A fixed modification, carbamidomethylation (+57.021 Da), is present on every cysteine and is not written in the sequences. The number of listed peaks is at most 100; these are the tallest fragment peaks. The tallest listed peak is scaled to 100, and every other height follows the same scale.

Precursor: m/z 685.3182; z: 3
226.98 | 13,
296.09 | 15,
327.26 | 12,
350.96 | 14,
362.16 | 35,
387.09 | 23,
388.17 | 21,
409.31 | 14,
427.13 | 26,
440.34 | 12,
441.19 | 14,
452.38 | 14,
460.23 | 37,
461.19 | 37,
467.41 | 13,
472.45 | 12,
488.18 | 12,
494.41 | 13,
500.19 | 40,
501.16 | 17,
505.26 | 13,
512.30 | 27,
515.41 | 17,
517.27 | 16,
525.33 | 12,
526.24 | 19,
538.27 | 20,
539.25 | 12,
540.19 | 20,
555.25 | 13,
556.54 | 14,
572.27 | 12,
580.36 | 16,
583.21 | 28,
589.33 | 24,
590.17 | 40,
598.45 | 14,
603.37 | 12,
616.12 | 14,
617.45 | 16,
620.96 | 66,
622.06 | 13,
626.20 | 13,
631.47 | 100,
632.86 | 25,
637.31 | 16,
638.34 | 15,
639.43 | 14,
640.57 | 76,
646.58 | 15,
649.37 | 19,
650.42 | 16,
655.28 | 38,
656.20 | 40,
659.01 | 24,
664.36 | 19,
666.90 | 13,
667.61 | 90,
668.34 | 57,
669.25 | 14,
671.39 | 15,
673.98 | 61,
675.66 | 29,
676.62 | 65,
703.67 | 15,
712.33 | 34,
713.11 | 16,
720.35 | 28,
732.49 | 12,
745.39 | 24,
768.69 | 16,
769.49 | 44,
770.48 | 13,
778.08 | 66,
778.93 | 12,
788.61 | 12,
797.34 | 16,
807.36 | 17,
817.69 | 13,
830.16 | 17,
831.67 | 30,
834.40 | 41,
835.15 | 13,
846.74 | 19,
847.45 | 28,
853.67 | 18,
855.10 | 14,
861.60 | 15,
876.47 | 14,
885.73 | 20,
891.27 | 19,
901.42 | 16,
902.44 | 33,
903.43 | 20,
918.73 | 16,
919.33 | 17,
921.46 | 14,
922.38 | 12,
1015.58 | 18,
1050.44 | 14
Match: ISDAIMNMQENSMQVSQK [0.99]
Modifications: none; Elemental formula: C82H140N24O31S3; Monoisotopic mass: 2052.9278 Da; Mass error: +2.4 ppm; Share of listed intensity explained: 26%; Cleavages seen: 12 of 17; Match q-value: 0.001; Residues whose order the peaks leave open: I1-A4, S16-K18
Interpreted peaks: 362.16 is y3, 387.09 is b4, 461.19 is y4, 500.19 is b5, 501.16 is b5 M+1, 572.27 is y5-NH3, 589.33 is y5, 590.17 is y10^2, 655.28 is y11^2, 667.61 is b12^2, 712.33 is y12^2, 720.35 is y6, 745.39 is b7, 778.08 is y13^2, 797.34 is b14^2, 807.36 is y7, 834.40 is y14^2, 921.46 is y8, 1050.44 is y9

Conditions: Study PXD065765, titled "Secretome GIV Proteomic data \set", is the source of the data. Recorded for this sample: organism: Grouper iridovirus; grouper (host cells); strain: grouper kidney (GK) cell line; material: culture supernatant (secretome); treatment: Grouper iridovirus infection; dose: MOI 0.1; time: 24 hours post infection; extract: 0.1 µm filtered, 3 kDa concentrated supernatant proteins. The peptides result from digestion with trypsin. Mass spectrometer LTQ Orbitrap Velos, fragmentation CID. Low-resolution MS/MS; allow 0.5 m/z on fragment masses.